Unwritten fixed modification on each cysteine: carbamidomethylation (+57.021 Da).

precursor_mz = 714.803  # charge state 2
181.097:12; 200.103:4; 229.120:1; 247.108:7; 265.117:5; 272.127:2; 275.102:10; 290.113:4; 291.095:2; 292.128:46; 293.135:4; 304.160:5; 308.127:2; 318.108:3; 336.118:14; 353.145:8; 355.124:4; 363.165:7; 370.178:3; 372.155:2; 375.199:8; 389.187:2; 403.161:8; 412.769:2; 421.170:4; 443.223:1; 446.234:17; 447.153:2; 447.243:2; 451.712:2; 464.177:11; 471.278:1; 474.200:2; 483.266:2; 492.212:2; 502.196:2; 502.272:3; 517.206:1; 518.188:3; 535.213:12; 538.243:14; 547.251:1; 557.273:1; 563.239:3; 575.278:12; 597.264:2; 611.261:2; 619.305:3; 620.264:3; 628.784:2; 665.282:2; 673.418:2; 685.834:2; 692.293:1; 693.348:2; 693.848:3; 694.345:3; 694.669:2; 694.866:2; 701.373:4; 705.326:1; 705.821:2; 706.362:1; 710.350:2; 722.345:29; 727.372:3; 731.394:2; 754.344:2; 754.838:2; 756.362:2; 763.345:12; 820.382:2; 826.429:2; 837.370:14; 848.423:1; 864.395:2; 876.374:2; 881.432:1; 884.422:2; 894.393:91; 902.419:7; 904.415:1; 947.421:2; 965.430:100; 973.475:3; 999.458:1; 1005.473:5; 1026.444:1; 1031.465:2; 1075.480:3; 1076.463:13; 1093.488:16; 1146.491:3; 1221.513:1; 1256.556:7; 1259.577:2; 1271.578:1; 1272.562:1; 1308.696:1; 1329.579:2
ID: (+43.01)-EYQAGDFEAAER (0.99)
PTMs: carbamylation on the N-terminus
Theoretical neutral mass: 1427.5953 Da
Organism: Homo sapiens
Neutral mass: 1427.591 Da
Fragment matches: 200.10 = int. QA, 292.13 = int. YQ, 304.16 = y2, 308.13 = a2, 318.11 = b2-H2O, 336.12 = b2, 363.17 = int. YQA, 375.20 = y3, 446.23 = y4, 447.15 = b3-NH3, 464.18 = b3, 517.21 = b4-H2O, 518.19 = b4-NH3, 535.21 = b4, 538.24 = y10-H2O++, 547.25 = y10++, 575.28 = y5, 620.26 = y11-NH3++, 628.78 = y11++, 722.35 = y6, 837.37 = y7, 876.37 = y8-H2O, 894.39 = y8, 947.42 = y9-H2O, 965.43 = y9, 1075.48 = y10-H2O, 1076.46 = y10-NH3, 1093.49 = y10, 1256.56 = y11

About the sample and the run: This sample is of Homo sapiens origin. Conditions of this sample: strain: BT-474; material: cultured breast cancer cells; extract: full proteome, hydrophilic strong anion exchange fractionation; fraction: 22. Enzyme: trypsin. The method of fragmentation was HCD.